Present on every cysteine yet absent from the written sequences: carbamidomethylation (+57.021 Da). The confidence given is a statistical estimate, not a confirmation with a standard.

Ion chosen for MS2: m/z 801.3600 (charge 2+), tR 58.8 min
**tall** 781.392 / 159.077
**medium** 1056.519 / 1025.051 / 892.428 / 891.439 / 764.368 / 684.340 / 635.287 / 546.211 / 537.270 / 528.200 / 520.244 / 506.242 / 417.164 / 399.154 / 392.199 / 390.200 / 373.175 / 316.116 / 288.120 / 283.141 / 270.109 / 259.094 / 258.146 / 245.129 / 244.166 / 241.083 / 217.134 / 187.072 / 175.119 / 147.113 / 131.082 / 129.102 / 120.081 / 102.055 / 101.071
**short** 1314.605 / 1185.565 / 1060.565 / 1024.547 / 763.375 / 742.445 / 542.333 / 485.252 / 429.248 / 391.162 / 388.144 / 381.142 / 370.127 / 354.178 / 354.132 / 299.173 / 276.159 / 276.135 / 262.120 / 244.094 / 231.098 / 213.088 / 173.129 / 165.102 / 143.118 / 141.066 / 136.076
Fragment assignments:
147.113 → y1 +K
276.159 → y2 +E
390.200 → y3 +N
537.270 → y4 +F
684.340 → y5 +F
781.392 → y6 +P
1056.519 → y8 +FQ
1185.565 → y9 +E
1314.605 → y10 +E
159.077 → b2 +TG
288.120 → b3 +E
417.164 → b4 +E
546.211 → b5 +E
129.102 → y1-H2O
258.146 → y2-H2O
373.175 → y3-NH3
520.244 → y4-NH3
763.375 → y6-H2O
764.368 → y6-NH3
891.439 → y7-H2O
892.428 → y7-NH3
141.066 → b2-H2O
270.109 → b3-H2O
399.154 → b4-H2O
528.200 → b5-H2O
131.082 → a2
187.072 → internal GE
217.134 → internal PF-CO
231.098 → internal EE-CO
241.083 → internal EE-H2O
244.094 → internal NE
245.129 → internal PF
259.094 → internal EE
262.120 → internal FN
276.135 → internal FQ
316.116 → internal GEE
391.162 → internal FNE
392.199 → internal PFF
506.242 → internal PFFN
635.287 → internal PFFNE
101.071 → imm. Q
102.055 → imm. E
120.081 → imm. F
Possible identities:
* TGEEEFQPFFNEK, probability 0.99
Modifications: none
Error: +0.6 ppm
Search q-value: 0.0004
From protein: Prothrombin (F2, A0A6P9EW85)
Protein positions: 315-327
Protein's organism: Zalophus californianus

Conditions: Sample origin: Zalophus californianus. Plasma diluted, reduced (DTT), alkylated (chloroacetamide), LysC/trypsin digested, C18 spin-column cleanup; nanoLC C18 65 min gradient on Orbitrap Fusion Lumos, positive mode, data-dependent HCD, high-resolution MS1 and MS2, label-free MS1 quantification. Recorded for this sample: material: plasma, undepleted. Digestion was done with trypsin. The peptides were measured on Orbitrap Fusion Lumos.